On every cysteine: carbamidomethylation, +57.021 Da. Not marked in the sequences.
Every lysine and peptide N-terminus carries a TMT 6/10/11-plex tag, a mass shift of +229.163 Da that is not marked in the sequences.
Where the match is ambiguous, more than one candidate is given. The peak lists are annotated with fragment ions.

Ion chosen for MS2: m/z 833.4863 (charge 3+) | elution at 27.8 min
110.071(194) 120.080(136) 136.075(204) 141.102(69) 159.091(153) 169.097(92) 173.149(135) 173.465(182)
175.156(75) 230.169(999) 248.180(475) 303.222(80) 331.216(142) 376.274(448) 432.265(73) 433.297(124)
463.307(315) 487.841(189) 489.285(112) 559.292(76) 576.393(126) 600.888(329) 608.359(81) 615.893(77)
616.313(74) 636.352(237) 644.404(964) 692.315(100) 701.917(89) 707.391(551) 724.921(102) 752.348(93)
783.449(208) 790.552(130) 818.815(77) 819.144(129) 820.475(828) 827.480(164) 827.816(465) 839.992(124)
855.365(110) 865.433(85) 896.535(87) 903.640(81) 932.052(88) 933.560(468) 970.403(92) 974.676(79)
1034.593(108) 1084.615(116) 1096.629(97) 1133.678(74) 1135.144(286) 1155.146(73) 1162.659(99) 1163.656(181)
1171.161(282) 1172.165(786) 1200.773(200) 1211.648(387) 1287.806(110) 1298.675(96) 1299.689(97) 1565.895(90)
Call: not identified
Neutral mass: 2497.437 Da

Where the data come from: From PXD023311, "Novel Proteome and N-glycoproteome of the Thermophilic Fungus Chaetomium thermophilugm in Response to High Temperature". Sample organism: Thermochaetoides thermophila. Protein cleavage by trypsin. Peptides were fragmented with HCD and the spectra were recorded on Q Exactive Plus.